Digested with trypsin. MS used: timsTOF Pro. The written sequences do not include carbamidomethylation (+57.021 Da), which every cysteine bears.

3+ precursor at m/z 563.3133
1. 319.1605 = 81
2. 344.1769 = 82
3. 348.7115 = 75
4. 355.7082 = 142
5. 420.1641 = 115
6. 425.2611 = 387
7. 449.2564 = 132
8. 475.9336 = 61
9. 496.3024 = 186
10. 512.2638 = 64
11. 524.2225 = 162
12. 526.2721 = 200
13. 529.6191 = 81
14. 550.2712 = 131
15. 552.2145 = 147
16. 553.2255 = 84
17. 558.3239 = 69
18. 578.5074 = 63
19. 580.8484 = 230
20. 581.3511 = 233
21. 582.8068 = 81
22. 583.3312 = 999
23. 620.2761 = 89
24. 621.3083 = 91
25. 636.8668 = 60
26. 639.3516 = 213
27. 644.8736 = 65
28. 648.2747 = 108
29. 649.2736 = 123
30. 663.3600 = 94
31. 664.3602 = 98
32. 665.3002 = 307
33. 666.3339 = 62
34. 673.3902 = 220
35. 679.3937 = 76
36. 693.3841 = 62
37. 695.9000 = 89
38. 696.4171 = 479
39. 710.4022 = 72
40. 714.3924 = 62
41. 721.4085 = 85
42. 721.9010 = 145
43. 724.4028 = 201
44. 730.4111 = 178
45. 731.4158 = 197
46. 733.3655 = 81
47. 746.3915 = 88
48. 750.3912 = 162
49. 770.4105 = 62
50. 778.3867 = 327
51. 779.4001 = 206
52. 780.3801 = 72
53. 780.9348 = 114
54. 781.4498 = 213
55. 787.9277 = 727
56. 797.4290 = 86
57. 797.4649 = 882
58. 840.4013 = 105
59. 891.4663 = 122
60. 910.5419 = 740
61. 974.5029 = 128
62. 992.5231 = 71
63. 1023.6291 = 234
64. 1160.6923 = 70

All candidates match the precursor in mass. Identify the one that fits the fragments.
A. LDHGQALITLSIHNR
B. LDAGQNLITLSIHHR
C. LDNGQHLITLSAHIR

Candidate C, LDNGQHLITLSAHIR. For the b and y ions, the match counts are 2 for A, 2 for B and 18 for C.

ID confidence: almost certain
Peak labels: y3 at 425.2611; y4 at 496.3024; y5 at 583.3312; y6 at 696.4171; y6^2 at 348.7115; y7 at 797.4649; y8 at 910.5419; y9 at 1023.6291; y10 at 1160.6923; y10^2 at 580.8484; y11^2 at 644.8736; y12^2 at 673.3902; y13^2 at 730.4111; y14^2 at 787.9277; b6 at 665.3002; b7 at 778.3867; b8 at 891.4663; b9 at 992.5231; y6-NH3 at 679.3937; y13-H2O^2 at 721.4085; y13-NH3^2 at 721.9010; b6-NH3 at 648.2747; b9-H2O at 974.5029; a7 at 750.3912; y10^2 13C at 581.3511